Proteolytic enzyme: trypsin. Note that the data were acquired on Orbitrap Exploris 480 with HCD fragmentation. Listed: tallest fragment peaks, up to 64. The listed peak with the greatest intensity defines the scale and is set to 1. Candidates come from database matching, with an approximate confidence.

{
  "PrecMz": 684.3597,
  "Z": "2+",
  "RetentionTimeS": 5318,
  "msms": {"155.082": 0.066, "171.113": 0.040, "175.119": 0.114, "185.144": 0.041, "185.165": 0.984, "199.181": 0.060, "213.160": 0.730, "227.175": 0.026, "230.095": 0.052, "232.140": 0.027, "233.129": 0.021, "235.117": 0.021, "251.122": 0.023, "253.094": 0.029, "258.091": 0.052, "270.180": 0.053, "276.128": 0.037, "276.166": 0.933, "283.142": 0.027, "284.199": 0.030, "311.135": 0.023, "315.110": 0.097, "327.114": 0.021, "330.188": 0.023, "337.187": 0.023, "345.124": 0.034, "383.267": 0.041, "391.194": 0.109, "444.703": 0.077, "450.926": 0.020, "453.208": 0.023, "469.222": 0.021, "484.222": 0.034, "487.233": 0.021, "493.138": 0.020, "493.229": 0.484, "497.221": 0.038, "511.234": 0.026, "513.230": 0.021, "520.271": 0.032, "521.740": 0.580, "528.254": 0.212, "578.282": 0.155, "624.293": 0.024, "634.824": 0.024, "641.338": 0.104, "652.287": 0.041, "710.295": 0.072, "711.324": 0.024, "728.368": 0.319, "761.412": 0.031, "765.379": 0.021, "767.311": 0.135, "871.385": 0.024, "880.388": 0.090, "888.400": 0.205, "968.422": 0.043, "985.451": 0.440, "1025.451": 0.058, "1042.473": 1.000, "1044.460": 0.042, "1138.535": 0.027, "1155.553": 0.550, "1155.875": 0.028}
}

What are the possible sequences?
VIIGPC[+57.0215]SIHDTR
Reliability: very strong
Runners-up: -

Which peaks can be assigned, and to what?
{"y(1)": 175.119, "y(2)": 276.166, "y(3)": 391.194, "y(4)": 528.254, "y(5)": 641.338, "y(6)": 728.368, "y(7)": 888.400, "y(7) 2+": 444.703, "y(8)": 985.451, "y(8) 2+": 493.229, "y(9)": 1042.473, "y(9) 2+": 521.740, "y(10)": 1155.553, "y(10) 2+": 578.282, "y(11) 2+": 634.824, "b(2)": 213.160, "b(4)": 383.267, "y(8)-NH3": 968.422, "y(8)-H2O 2+": 484.222, "y(9)-NH3": 1025.451, "y(9)-NH3 2+": 513.230, "y(10)-NH3": 1138.535, "a(2)": 185.165, "int. GP": 155.082, "int. IG": 171.113, "int. II-CO": 199.181, "int. II": 227.175, "int. PC[+57.0215]-CO": 230.095, "int. HD": 253.094, "int. PC[+57.0215]": 258.091, "int. IIG": 284.199, "int. GPC[+57.0215]": 315.110, "int. PC[+57.0215]S-H2O": 327.114, "int. PC[+57.0215]S": 345.124, "int. SIHD": 453.208, "int. PC[+57.0215]SIHD": 710.295}

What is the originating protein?
Phospho-2-dehydro-3-deoxyheptonate aldolase (aroG, Q1LPQ1), residues 56 to 67.

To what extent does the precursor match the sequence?
The mass error is +1.6 ppm, as the calculated m/z is 684.3586.

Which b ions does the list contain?
b2 and b4.

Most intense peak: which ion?
The signal at m/z 1042.473 corresponds to y(9), namely the last 9 residues (GPCSIHDTR), charge 1+.